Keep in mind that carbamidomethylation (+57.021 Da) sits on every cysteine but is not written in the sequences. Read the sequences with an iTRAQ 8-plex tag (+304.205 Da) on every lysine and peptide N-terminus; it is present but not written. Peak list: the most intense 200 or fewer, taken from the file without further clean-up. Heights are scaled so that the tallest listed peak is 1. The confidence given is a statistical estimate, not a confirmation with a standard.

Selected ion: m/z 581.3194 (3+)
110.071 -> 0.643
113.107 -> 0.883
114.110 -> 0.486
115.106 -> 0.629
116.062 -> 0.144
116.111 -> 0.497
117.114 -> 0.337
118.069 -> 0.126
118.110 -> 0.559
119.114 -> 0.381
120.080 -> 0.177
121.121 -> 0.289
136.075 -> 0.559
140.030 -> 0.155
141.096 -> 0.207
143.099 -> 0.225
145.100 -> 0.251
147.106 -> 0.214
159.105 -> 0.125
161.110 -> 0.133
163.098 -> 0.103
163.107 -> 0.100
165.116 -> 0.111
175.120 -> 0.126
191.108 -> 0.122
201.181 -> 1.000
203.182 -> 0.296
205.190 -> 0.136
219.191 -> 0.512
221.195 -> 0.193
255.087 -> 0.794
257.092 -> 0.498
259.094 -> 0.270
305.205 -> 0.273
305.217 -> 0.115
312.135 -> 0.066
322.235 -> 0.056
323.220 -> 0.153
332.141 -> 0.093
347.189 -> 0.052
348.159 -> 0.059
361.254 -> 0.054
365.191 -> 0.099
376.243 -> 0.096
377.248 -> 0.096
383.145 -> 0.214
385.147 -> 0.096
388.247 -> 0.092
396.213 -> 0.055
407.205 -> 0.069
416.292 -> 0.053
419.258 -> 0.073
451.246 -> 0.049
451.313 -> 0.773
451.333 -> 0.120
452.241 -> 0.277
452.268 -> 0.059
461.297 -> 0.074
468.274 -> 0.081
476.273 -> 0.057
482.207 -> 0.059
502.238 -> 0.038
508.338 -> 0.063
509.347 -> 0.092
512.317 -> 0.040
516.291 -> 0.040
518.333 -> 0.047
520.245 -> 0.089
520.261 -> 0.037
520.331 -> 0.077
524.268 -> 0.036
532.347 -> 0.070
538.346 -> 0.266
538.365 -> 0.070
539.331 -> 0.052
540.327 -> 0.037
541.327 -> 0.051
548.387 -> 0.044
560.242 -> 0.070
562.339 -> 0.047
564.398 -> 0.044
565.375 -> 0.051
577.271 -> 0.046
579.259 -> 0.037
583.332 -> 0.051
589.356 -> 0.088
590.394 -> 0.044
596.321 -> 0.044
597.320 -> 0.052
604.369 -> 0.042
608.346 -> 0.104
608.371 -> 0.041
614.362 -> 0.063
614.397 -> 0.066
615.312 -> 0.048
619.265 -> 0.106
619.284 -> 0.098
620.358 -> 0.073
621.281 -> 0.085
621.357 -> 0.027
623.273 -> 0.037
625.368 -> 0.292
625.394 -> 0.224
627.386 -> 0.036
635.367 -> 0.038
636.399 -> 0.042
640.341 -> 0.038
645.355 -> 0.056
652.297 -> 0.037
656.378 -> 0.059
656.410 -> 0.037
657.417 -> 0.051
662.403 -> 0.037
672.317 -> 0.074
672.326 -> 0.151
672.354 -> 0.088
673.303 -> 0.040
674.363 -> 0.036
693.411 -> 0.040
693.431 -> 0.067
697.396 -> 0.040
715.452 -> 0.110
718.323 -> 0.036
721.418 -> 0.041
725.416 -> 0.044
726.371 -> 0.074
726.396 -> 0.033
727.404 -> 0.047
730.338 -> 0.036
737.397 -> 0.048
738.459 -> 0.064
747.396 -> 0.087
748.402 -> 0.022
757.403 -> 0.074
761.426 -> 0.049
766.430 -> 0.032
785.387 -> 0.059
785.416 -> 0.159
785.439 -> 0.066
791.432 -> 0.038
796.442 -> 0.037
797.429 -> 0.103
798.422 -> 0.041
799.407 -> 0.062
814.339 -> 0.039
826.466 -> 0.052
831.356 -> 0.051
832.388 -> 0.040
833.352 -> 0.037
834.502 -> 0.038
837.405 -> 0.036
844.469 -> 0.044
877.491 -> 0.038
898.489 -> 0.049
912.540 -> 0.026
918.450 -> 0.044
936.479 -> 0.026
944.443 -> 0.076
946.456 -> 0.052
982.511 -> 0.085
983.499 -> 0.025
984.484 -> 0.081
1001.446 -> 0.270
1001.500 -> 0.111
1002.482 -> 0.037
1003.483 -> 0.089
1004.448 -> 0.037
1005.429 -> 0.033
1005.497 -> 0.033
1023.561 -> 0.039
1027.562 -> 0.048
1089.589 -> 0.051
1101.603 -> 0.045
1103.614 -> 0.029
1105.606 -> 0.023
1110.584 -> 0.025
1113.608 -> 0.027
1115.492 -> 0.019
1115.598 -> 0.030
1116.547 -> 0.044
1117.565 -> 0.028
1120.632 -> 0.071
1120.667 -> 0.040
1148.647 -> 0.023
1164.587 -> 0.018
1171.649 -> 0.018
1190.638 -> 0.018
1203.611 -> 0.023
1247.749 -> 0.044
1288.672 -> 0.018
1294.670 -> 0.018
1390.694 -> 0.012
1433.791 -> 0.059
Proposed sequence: M[+15.9949]YGLIETYK
Certainty: 0.85
Molecular formula: C66[13C]14H128N16[15N]2O22S | Theoretical neutral mass: 1740.9582 Da | Explained intensity: 28% | Stretches of unproven order: T7-Y8
Ion assignments: 451.313 is y1, 844.469 is y4, 452.241 is b1, 615.312 is b2, 672.326 is b3, 785.416 is b4, 898.489 is b5, 1027.562 is b6, 826.466 is y4-H2O, 721.418 is b4-CH4SO, 834.502 is b5-CH4SO, 1110.584 is b7-H2O, 136.075 is Imm-Y, 113.107 is tag reporter, 114.110 is tag reporter, 115.106 is tag reporter, 116.111 is tag reporter, 117.114 is tag reporter, 118.110 is tag reporter, 119.114 is tag reporter, 121.121 is tag reporter

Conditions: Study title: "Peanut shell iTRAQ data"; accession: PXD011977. Organism(s): Arachis hypogaea. Protein cleavage by trypsin. Mass spectrometer: TripleTOF 5600.